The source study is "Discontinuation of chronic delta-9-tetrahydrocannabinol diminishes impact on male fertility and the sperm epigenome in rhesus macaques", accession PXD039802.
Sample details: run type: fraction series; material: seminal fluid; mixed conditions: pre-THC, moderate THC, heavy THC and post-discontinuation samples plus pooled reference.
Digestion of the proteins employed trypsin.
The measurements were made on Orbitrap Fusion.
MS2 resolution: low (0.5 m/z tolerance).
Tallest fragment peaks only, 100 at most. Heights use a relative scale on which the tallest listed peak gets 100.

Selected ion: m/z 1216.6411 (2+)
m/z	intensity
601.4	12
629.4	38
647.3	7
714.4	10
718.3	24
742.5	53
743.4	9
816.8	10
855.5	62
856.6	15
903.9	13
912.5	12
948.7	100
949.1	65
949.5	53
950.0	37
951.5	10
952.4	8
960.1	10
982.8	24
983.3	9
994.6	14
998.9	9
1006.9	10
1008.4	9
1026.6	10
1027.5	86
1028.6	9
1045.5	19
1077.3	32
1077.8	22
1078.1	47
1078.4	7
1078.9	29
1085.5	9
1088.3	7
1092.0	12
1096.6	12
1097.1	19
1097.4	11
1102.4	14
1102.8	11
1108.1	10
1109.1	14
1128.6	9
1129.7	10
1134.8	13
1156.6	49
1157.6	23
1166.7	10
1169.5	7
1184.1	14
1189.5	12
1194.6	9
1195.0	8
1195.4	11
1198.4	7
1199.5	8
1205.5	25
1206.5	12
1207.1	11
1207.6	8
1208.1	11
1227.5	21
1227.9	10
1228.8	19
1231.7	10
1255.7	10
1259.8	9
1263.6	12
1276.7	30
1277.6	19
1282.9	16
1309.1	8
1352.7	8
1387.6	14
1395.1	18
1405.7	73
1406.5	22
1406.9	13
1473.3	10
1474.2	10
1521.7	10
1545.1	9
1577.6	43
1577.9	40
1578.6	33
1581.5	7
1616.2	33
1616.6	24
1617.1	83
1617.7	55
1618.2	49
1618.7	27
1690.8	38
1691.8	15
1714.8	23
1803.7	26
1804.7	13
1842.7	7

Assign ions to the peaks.
y6 (647.3) | y7 (718.3) | y11 (1205.5) | y12 (1276.7) | y13 (1405.7) | y15 (1577.6) | y16 (1690.8) | y17 (1803.7) | b4 (629.4) | b5 (742.5) | b6 (855.5) | b7 (912.5) | b8 (1027.5) | b9 (1156.6) | b14 (1714.8) | y13-18 (1387.6) | a4 (601.4) | a5 (714.4) | a9 (1128.6) | b5 isotope (743.4) | b6 isotope (856.6) | b8 isotope (1028.6) | b9 isotope (1157.6) | y11 isotope (1206.5) | y12 isotope (1277.6) | y16 isotope (1691.8) | y17 isotope (1804.7)

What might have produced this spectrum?
[TMTpro]-PGGLLLGDEAPNFEANTTVGR (confidence 0.99)

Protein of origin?
Peroxiredoxin-6 (PRDX6, F7F6H0), residues 2 to 22.

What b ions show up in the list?
b4, b5, b6, b7, b8, b9 and b14.

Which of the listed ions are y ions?
y6, y7, y11, y12, y13, y15, y16 and y17.